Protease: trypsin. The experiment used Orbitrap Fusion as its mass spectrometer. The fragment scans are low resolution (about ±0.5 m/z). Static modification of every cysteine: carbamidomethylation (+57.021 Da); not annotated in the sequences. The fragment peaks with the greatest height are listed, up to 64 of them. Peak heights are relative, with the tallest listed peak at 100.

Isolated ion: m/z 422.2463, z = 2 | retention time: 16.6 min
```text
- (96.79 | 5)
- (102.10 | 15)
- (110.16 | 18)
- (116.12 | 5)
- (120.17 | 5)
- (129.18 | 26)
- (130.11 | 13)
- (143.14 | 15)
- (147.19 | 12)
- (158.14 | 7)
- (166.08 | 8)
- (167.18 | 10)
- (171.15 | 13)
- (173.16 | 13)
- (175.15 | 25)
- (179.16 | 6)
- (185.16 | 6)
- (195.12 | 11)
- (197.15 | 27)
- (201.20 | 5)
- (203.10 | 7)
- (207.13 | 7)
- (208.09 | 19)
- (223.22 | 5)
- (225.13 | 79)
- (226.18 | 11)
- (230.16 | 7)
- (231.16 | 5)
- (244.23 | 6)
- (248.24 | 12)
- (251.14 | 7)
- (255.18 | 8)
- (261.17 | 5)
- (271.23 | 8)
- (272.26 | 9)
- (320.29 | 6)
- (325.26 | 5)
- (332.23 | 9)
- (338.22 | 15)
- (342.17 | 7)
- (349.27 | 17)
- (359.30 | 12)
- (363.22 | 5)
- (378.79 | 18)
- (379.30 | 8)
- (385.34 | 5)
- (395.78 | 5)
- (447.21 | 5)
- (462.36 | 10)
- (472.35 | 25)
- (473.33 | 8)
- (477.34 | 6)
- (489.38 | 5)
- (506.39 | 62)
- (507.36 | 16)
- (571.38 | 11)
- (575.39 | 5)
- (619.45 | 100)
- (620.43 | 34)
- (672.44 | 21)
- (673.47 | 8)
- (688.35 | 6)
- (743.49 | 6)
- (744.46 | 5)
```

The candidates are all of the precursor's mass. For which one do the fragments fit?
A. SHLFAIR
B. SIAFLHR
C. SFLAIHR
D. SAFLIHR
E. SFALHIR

A

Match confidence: near certain
Assigned peaks: 175.15 [y1], 359.30 [y3], 506.39 [y4], 619.45 [y5], 378.79 [y6++], 225.13 [b2], 338.22 [b3], 158.14 [y1-NH3], 271.23 [y2-NH3], 342.17 [y3-NH3], 489.38 [y4-NH3], 207.13 [b2-H2O], 320.29 [b3-H2O], 197.15 [a2], 110.16 [imm. H], 120.17 [imm. F], 507.36 [y4 M+1], 620.43 [y5 M+1]